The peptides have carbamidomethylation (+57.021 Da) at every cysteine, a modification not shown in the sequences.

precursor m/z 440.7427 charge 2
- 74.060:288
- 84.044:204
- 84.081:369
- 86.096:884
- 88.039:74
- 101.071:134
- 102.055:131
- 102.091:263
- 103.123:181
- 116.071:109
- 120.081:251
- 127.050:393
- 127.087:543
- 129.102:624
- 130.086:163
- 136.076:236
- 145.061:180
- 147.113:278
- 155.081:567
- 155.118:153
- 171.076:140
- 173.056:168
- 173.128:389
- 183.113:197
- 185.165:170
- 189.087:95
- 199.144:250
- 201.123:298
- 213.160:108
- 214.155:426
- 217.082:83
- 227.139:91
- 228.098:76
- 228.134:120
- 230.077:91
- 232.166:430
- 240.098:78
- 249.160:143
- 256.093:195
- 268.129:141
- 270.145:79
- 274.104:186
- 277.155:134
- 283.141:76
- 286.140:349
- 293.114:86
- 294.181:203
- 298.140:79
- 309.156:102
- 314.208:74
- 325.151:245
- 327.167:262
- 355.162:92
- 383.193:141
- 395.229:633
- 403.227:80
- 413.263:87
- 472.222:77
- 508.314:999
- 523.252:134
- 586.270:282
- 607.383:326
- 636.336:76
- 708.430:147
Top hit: KEN[Deamidated]ITFK, confident, 98%
Monoisotopic mass: 879.4702 Da; Intensity explained: 36%; Measured neutral mass: 879.471 Da; Order not fixed by the main ion series: K1-N3
Assigned peaks:
ion	m/z
y(4)+	508.314
imm(L/I)	86.096
y(3)+	395.229
y(1)-H2O+	129.102
imm(K-NH3)	84.081
imm(T)	74.060
y(1)+	147.113
imm(F)	120.081
imm(E-H2O)	84.044
y(2)+	294.181
y(1)-NH3+	130.086
y(2)-NH3+	277.155
imm(E)	102.055
b(3)-H2O+	355.162

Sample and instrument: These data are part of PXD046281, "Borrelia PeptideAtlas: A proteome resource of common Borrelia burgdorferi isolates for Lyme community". Material from Borreliella burgdorferi was analysed. Experimental condition: run type: fraction series; strain: B31-5A4; extract: total proteome, high pH reversed-phase fractionation; fraction: fraction 6.